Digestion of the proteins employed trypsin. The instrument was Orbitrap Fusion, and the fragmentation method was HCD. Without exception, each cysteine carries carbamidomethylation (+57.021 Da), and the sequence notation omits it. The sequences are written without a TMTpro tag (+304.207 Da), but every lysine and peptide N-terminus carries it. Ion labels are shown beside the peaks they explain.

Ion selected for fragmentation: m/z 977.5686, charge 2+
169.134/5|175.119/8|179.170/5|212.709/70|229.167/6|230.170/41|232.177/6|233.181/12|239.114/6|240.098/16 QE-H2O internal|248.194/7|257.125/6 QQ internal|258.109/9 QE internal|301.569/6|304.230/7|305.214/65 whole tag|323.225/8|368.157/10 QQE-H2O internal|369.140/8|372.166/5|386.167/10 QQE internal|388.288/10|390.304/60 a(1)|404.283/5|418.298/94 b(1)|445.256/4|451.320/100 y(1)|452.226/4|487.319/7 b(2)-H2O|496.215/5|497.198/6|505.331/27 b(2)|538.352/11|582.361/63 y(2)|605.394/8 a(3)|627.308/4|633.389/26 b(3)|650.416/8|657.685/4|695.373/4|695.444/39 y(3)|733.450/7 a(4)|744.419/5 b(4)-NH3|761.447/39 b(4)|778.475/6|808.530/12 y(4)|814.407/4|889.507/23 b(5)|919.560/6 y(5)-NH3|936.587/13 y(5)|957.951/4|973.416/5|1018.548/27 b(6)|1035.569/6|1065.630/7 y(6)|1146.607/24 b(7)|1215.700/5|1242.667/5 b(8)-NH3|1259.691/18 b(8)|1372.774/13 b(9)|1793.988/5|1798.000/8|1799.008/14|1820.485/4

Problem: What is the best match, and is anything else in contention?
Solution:
1. ISQQQEQLLMK - 0.99

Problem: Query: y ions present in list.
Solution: y1, y2, y3, y4, y5 and y6.